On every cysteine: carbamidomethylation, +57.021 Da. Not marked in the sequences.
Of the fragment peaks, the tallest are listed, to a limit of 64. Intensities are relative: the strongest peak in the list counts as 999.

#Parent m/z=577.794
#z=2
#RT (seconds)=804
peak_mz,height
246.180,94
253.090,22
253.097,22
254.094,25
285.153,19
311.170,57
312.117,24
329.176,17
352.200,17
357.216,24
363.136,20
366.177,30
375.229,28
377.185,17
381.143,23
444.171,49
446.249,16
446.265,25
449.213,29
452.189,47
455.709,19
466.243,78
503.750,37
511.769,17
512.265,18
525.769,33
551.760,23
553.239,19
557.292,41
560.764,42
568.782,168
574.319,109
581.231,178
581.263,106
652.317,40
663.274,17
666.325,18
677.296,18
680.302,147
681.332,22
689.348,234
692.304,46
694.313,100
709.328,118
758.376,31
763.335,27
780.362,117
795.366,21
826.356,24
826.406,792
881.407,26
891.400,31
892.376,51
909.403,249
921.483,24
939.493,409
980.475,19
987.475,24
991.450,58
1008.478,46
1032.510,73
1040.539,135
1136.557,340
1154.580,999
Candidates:
1. NTIHDQAEVK: 0.99
Elemental formula: C48H79N15O18
Monoisotopic mass: 1153.5728 Da
Intensity explained: 76%
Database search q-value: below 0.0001
From protein: Uncharacterized protein (CCNA_00425, A0A0H3C3P6)
Position in protein: 45-54
Order not fixed by the main ion series: none
Assigned peaks: 1154.580 is parent, 826.406 is y7, 939.493 is y8, 909.403 is b8, 689.348 is y6, 568.782 is parent-H2O^2, 1040.539 is y9, 709.328 is b6, 780.362 is b7, 574.319 is y5, 581.263 is b5, 246.180 is y2, 466.243 is b4, 991.450 is b9-NH3, 311.170 is b3-H2O, 892.376 is b8-NH3, 444.171 is internal DQAE, 452.189 is internal HDQA, 1008.478 is b9, 692.304 is b6-NH3, 557.292 is y5-NH3, 891.400 is b8-H2O, 366.177 is internal IHD, 449.213 is b4-NH3, 375.229 is y3, 763.335 is b7-NH3, 881.407 is a8, 446.265 is y4, 357.216 is y3-H2O, 921.483 is y8-H2O, 681.332 is a6, 980.475 is a9, 512.265 is y9-NH3^2, 329.176 is b3, 352.200 is internal TIH, 511.769 is y9-H2O^2

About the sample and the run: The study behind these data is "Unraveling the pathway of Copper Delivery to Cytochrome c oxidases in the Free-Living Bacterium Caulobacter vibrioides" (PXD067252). Derived from Caulobacter vibrioides NA1000. Sample details: strain: NA1000; material: whole cells. Peptides were generated by digestion with trypsin. Spectra from timsTOF Pro.